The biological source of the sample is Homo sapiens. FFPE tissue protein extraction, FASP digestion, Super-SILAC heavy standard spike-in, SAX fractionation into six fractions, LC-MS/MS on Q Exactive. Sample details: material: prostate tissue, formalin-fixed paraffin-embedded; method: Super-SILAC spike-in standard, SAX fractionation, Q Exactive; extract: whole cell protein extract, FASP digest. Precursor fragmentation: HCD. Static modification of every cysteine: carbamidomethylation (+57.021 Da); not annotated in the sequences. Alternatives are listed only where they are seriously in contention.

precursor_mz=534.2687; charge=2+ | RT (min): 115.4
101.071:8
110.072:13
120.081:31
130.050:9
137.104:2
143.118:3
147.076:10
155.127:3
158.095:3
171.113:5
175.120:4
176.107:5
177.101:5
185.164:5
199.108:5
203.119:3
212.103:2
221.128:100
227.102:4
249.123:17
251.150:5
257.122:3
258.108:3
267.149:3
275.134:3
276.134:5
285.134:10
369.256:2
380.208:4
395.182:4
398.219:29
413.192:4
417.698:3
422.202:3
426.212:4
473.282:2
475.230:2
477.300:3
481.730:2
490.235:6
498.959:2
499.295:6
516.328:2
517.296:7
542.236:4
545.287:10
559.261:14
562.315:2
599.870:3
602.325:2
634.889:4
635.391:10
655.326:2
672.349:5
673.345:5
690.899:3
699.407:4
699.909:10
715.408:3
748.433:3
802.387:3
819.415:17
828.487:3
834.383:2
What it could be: {"TFFIHFQQ": "high"}
Chemical formula: C53H70N12O12 | Mass error: -0.7 ppm | Share of listed intensity explained: 67% | Cleavages seen: 6 of 7 | Species: Homo sapiens
Identified fragments:
221.128 → a2+
120.081 → Imm-F
398.219 → int. FIH
249.123 → b2+
819.415 → y6+
559.261 → y4+
110.072 → Imm-H
285.134 → int. HF
545.287 → int. FFIH
147.076 → y1+
130.050 → y1-NH3+
101.071 → Imm-Q
276.134 → int. FQ
672.349 → y5+
251.150 → int. IH
413.192 → int. HFQ
542.236 → y4-NH3+
258.108 → y2-NH3+
802.387 → y6-NH3+
275.134 → y2+
422.202 → y3+
257.122 → y2-H2O+
475.230 → y7-NH3++